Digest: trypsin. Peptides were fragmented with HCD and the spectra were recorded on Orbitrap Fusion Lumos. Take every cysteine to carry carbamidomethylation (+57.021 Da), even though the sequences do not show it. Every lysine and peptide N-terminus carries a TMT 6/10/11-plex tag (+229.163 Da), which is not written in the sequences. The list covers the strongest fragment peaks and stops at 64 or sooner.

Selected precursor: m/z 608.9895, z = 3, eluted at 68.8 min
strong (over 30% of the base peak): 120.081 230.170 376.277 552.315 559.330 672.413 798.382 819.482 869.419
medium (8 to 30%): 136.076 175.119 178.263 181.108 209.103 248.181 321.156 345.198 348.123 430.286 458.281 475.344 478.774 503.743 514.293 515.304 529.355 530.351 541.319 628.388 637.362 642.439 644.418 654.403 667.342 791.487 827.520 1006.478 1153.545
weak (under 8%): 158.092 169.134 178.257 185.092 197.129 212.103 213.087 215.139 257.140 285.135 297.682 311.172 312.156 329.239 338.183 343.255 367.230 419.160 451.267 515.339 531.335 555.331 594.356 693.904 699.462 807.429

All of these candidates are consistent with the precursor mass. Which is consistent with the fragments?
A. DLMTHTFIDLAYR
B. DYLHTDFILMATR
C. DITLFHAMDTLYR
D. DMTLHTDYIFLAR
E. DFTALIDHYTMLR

(C)

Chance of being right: 99%
Fragment matches: 672.413 [b4]; 559.330 [b3]; 869.419 [y7]; 819.482 [b5]; 120.081 [immonium F]; 230.170 [whole tag]; 552.315 [y4]; 798.382 [y6]; 175.119 [y1]; 458.281 [b2]; 1006.478 [y8]; 791.487 [a5]; 345.198 [b1]; 541.319 [b3-H2O]; 644.418 [a4]; 654.403 [b4-H2O]; 136.076 [immonium Y]; 667.342 [y5]; 321.156 [y2-NH3]; 430.286 [a2]; 478.774 [b6 2+]; 209.103 [internal-HA]; 503.743 [y8 2+]; 514.293 [b7 2+]; 1153.545 [y9]; 348.123 [internal-MDT]; 181.108 [internal-HA-CO]; 158.092 [y1-NH3]; 419.160 [internal-AMDT]; 338.183 [y2]; 285.135 [internal-FH]; 531.335 [a3]; 257.140 [internal-FH-CO]; 197.129 [internal-IT-H2O]; 215.139 [internal-IT]; 451.267 [y3]